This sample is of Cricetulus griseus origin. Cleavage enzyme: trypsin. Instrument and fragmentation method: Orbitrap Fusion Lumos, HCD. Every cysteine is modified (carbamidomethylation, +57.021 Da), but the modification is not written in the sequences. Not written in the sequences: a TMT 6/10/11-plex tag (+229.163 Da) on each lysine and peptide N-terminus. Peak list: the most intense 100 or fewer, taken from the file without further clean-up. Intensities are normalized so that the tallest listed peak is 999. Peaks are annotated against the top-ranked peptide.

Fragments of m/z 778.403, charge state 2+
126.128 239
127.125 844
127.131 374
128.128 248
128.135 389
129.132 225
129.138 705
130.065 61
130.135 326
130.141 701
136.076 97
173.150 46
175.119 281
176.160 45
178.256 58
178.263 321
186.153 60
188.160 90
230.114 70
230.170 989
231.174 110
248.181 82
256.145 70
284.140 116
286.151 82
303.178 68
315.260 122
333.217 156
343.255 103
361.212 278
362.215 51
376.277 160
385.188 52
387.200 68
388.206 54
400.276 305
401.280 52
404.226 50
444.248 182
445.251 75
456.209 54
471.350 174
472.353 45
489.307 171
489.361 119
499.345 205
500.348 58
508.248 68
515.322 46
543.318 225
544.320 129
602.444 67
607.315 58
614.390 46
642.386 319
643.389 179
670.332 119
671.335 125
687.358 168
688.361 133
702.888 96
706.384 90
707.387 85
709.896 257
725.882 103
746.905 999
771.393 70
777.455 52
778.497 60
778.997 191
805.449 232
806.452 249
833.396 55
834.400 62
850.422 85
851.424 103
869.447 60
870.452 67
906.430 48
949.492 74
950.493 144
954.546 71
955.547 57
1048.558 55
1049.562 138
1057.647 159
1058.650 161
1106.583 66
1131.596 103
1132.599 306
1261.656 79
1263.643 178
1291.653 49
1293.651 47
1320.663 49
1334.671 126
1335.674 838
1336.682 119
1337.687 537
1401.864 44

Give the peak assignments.
175.12 (y1); 303.18 (y2); 404.23 (y3); 687.36 (y5); 850.42 (y6); 949.49 (y7); 1048.56 (y8); 361.21 (b1); 508.25 (b2); 607.32 (b3); 706.38 (b4); 869.45 (b5); 286.15 (y2-NH3); 387.20 (y3-NH3); 670.33 (y5-NH3); 833.40 (y6-NH3); 1131.60 (y9-CH4SO); 444.25 (b2-CH4SO); 543.32 (b3-CH4SO); 642.39 (b4-CH4SO); 805.45 (b5-CH4SO); 333.22 (a1); 136.08 (imm Y); 230.17 (cleaved tag); 126.13 (reporter ion); 127.13 (reporter ion); 127.13 (reporter ion); 128.13 (reporter ion); 128.14 (reporter ion); 129.13 (reporter ion); 129.14 (reporter ion); 130.14 (reporter ion); 130.14 (reporter ion); 231.17 (cleaved tag isotope); 362.22 (b1 isotope); 445.25 (b2-CH4SO isotope); 544.32 (b3-CH4SO isotope); 643.39 (b4-CH4SO isotope); 688.36 (y5 isotope); 870.45 (b5 isotope)

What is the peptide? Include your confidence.
MM[+15.9949]VVYPWTQR (confident, 98%)

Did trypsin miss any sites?
None were missed.